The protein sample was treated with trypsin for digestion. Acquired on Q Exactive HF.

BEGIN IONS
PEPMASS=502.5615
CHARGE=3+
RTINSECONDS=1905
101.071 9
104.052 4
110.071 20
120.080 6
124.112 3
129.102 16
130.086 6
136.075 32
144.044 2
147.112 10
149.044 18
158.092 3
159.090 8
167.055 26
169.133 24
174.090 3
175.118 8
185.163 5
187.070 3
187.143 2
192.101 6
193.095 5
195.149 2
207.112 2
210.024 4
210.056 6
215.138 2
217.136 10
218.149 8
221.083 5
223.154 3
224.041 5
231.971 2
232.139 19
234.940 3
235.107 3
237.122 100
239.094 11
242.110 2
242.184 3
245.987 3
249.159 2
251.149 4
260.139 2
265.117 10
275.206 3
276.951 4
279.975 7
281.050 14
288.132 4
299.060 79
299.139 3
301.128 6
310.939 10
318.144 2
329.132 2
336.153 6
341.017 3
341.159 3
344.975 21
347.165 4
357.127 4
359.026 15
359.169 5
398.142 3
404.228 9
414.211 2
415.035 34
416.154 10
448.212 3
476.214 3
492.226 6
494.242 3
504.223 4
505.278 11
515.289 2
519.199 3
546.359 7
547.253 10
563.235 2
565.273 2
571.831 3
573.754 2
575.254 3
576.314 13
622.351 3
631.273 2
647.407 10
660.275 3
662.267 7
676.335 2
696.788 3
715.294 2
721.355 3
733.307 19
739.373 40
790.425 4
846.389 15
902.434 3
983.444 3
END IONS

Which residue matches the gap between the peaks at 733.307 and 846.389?
The peaks are 113.082 apart, matching leucine or isoleucine (L/I) with residue mass 113.084.

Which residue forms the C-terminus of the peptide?
The residue is arginine (R).

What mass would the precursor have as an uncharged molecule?
It is 1504.663 Da, since (m/z − 1.00728) × 3 gives that value.

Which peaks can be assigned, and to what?
104.052 -> imm. M; 110.071 -> imm. H; 136.075 -> imm. Y; 158.092 -> y1-NH3; 174.090 -> y3 2+; 175.118 -> y1; 217.136 -> a2; 232.139 -> y2; 265.117 -> y5-H2O 2+; 347.165 -> y3; 414.211 -> internal-YHL; 416.154 -> internal-DYH; 476.214 -> y4; 492.226 -> y9 2+; 547.253 -> y5; 573.754 -> y10 2+; 631.273 -> y11 2+; 660.275 -> b5; 662.267 -> y6; 696.788 -> y12 2+; 715.294 -> y7-H2O; 733.307 -> y7; 846.389 -> y8; 983.444 -> y9

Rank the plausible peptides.
LMDYHLADAEDGR
Confidence: secure, 99%
Also possible: n/a

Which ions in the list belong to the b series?
b5.

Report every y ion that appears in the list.
y1, y2, y3, y4, y5, y6, y7, y8, y9, y10, y11 and y12.